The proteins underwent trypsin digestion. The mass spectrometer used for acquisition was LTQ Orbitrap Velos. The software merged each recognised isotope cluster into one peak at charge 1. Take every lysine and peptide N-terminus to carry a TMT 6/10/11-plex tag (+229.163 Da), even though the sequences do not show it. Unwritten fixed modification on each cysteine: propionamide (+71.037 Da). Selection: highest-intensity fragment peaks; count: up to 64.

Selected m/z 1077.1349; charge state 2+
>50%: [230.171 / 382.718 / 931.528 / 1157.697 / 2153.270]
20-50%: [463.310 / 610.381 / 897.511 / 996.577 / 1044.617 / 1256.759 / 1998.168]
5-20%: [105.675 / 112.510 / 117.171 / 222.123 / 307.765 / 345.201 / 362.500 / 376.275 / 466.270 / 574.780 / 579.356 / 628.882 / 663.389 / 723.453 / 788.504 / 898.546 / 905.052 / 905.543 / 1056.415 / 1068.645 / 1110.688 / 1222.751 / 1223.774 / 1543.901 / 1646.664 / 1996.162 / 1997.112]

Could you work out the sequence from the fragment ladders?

In neutral form, the 2+ precursor at m/z 1077.1349 has a mass of 2152.255 Da.

y ladder (C-terminus first), start = water + proton (19.018):
y1 376.275: +357.257 = K(+229.16)
y2 463.310: +87.035 = S
y3 610.381: +147.071 = F
y4 723.453: +113.072 = L/I
y5 897.511: +174.058 = C(+71.04)
y6 996.577: +99.066 = V
y8 1222.751: +226.174 = perhaps L/I + L/I
Last y ion to whole peptide (MH+): 930.51 = residues not identified by this step

b series from the N-terminal end, starting value H+ (1.007):
b1 345.201: +344.194 = D with the terminal +229.16
b(n) 931.528: +586.327 = residues not identified by this step
b(n) 1044.617: +113.089 = L/I
b(n) 1157.697: +113.080 = L/I
b(n) 1256.759: +99.062 = V
b(n) 1543.901: +287.142 = perhaps C(+71.04) + L/I, or M + R, or T + W (order unknown)
From the last b ion to the whole peptide (MH+, less water): 591.35 = residues not identified by this step

Partial sequence: D[586.327]LLVCLFSK. Mass does not tell L from I, so L stands for either.

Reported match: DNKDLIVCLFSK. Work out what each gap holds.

NK(tmt)D weighs 586.328, for the gap of 586.327.
The peptide's calculated mass is 2152.253 Da.

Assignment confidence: secure
Peak annotations:
- 230.171: cleaved tag
- 345.201: b1
- 376.275: y1
- 463.310: y2
- 579.356: b6^2
- 610.381: y3
- 628.882: b7^2
- 723.453: y4
- 788.504: a3
- 897.511: y5
- 905.052: y11^2
- 931.528: b4
- 996.577: y6
- 1044.617: b5
- 1157.697: b6
- 1222.751: y8
- 1256.759: b7
- 1543.901: b9
- 2153.270: precursor